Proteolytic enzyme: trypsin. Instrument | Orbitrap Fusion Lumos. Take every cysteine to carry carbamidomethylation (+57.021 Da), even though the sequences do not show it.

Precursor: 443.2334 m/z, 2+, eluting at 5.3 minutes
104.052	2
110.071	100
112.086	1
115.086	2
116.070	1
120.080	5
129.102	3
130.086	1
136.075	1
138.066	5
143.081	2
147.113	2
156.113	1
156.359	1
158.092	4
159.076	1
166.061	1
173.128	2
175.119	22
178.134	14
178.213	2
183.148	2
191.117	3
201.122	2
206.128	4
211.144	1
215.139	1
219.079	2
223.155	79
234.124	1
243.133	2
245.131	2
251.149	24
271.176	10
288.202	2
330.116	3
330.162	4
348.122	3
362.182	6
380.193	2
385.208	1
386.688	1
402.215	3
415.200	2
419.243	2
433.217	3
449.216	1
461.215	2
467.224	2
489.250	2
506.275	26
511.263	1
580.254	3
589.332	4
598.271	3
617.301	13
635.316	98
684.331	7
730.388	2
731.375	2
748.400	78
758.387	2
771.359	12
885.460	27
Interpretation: HIESMIR 85%; else HLESMLR 10%
Chemical formula: C37H64N12O11S; Calculated monoisotopic mass: 884.4538 Da; Explained intensity: 84%; Backbone bonds with an ion: 6 of 6; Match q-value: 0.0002; Observed mass: 884.452 Da
Ion assignments, taking the likeliest candidate: 110.071 imm. H | 635.316 y5 | 223.155 a2 | 748.400 y6 | 885.460 precursor | 506.275 y4 | 251.149 b2 | 175.119 y1 | 617.301 y5-H2O | 271.176 y2-NH3 | 362.182 b3-H2O | 158.092 y1-NH3 | 348.122 ESM internal | 580.254 b5-H2O | 402.215 y3-NH3 | 245.131 MI internal | 104.052 imm. M | 219.079 SM internal | 730.388 y6-H2O | 419.243 y3 | 380.193 b3 | 467.224 b4 | 288.202 y2 | 243.133 IE internal | 489.250 y4-NH3 | 731.375 y6-NH3 | 215.139 IE-CO internal | 112.086 imm. R-NH3 | 449.216 b4-H2O